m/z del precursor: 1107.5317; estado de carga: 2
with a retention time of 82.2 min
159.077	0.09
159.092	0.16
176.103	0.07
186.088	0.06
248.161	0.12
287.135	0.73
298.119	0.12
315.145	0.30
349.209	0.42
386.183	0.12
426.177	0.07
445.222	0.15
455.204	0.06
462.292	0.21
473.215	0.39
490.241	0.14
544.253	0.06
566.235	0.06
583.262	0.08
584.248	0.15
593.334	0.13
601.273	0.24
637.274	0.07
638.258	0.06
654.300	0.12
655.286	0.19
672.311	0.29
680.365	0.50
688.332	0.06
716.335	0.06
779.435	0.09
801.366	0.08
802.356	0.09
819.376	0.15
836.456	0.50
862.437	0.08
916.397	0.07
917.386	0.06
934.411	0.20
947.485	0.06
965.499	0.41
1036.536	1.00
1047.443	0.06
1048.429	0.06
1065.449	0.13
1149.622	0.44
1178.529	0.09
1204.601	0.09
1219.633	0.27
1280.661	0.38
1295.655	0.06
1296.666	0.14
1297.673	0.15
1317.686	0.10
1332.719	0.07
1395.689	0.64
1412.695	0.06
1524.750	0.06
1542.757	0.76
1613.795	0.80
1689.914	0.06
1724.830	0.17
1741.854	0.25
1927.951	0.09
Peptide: TGQWQAFDMIAEGVSMITTK, high, 99%
Molecular formula: C97H152N24O31S2 | Calculated mass: 2213.0497 Da | Organism: Photorhabdus laumondii | Stretches of unproven order: T1-G2, T19-K20
Peak labels:
1036.54	y10
1613.80	y15
1542.76	y14
287.14	b3
1395.69	y13
836.46	y8
680.37	y6
1149.62	y11
349.21	y3
965.50	y9
473.22	b4
1280.66	y12
315.15	internal-QW
672.31	b6
1741.85	y16
601.27	b5
462.29	y4
934.41	b8
655.29	b6-NH3
1724.83	y16-NH3
159.09	W immonium
584.25	b5-NH3
819.38	b7
445.22	a4
593.33	y5
1065.45	b9
654.30	b6-H2O
248.16	y2
386.18	internal-WQA
159.08	b2
802.36	b7-NH3
779.44	y7
1178.53	b10
801.37	b7-H2O
583.26	b5-H2O
916.40	b8-H2O
1047.44	b9-H2O
186.09	internal-GQ
1048.43	b9-NH3
1524.75	y14-H2O
947.49	y9-H2O
455.20	b4-H2O
917.39	b8-NH3

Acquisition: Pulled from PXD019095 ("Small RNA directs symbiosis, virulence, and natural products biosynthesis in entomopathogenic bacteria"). Species of origin: Photorhabdus laumondii. Enzymatic digestion was performed using trypsin. Mass spectrometer used: Q Exactive.